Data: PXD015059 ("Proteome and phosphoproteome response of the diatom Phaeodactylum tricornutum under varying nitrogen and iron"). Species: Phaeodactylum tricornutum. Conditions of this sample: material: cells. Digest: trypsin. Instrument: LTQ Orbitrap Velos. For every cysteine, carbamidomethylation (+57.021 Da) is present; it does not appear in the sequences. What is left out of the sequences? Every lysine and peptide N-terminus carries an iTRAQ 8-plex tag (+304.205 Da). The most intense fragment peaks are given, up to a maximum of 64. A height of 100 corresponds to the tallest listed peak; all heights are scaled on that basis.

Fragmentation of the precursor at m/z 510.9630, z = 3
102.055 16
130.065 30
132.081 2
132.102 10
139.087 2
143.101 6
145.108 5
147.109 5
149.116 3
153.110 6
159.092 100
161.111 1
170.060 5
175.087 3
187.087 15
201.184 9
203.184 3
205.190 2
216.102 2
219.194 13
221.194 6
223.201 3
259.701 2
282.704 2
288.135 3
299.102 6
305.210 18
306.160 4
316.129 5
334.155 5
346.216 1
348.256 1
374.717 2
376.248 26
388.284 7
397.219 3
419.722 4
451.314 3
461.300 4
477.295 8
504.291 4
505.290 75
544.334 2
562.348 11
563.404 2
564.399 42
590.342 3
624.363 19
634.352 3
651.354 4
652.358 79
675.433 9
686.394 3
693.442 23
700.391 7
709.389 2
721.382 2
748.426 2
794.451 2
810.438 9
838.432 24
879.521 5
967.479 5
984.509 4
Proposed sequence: AEFWEKL
Estimated probability: 0.99
Mods: only the fixed ones
Theoretical neutral mass: 1529.8703 Da
Cleavages seen: 6 of 6
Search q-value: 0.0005
Protein's organism: Phaeodactylum tricornutum
Order not fixed by the main ion series: none
Peak annotations: 102.055 [imm. E] | 132.102 [y(1)] | 159.092 [imm. W] | 282.704 [y(2)(2+)] | 288.135 [internal-WE-CO] | 305.210 [intact tag] | 306.160 [internal-FW-CO] | 316.129 [internal-WE] | 334.155 [internal-FW] | 348.256 [a(1)] | 376.248 [b(1)] | 477.295 [a(2)] | 505.290 [b(2)] | 544.334 [internal-EK-H2O] | 562.348 [internal-EK] | 564.399 [y(2)] | 624.363 [a(3)] | 634.352 [b(3)-H2O] | 652.358 [b(3)] | 675.433 [y(3)-H2O] | 693.442 [y(3)] | 700.391 [b(6)(2+)] | 748.426 [internal-WEK] | 810.438 [a(4)] | 838.432 [b(4)] | 879.521 [y(4)] | 967.479 [b(5)]